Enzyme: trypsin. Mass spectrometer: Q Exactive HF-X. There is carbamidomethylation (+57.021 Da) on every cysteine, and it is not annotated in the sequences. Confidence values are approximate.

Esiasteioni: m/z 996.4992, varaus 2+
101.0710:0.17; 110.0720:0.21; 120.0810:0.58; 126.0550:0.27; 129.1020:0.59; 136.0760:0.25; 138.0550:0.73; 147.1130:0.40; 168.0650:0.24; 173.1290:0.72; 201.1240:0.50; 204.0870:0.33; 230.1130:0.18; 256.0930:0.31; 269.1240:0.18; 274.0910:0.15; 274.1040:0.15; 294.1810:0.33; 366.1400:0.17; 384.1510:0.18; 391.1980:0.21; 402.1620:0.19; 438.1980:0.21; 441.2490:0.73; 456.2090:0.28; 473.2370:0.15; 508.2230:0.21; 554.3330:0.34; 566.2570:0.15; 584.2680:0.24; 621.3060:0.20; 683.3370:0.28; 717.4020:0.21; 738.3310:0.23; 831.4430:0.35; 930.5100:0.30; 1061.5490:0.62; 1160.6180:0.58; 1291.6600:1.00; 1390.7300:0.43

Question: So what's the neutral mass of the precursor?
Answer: Using (m/z − 1.00728) × 2, the mass is 1990.984 Da.

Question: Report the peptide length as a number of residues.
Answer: 17 residues.

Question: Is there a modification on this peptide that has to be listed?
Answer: None.

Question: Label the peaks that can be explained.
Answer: immonium Q = 101.0710; immonium F = 120.0810; y1-H2O = 129.1020; immonium Y = 136.0760; y1 = 147.1130; a2 = 173.1290; b2 = 201.1240; int TQ = 230.1130; int DGT-H2O = 256.0930; int DGT = 274.1040; y2 = 294.1810; int NYI = 391.1980; int DGTQ = 402.1620; y3 = 441.2490; b5-H2O = 456.2090; int MVNY = 508.2230; y4 = 554.3330; b6-H2O = 584.2680; b7-H2O = 683.3370; y5 = 717.4020; y6 = 831.4430; y7 = 930.5100; y8 = 1061.5490; y9 = 1160.6180; y10 = 1291.6600; y11 = 1390.7300

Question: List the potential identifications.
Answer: SLDGTQVMVMVNYIFFK, 0.99

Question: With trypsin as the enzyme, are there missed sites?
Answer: None.

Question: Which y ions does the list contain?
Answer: y1, y2, y3, y4, y5, y6, y7, y8, y9, y10 and y11.

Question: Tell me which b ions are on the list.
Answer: b2.

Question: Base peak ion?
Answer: At m/z 1291.6600: y10, corresponding to the last 10 residues (MVMVNYIFFK), charge 1+.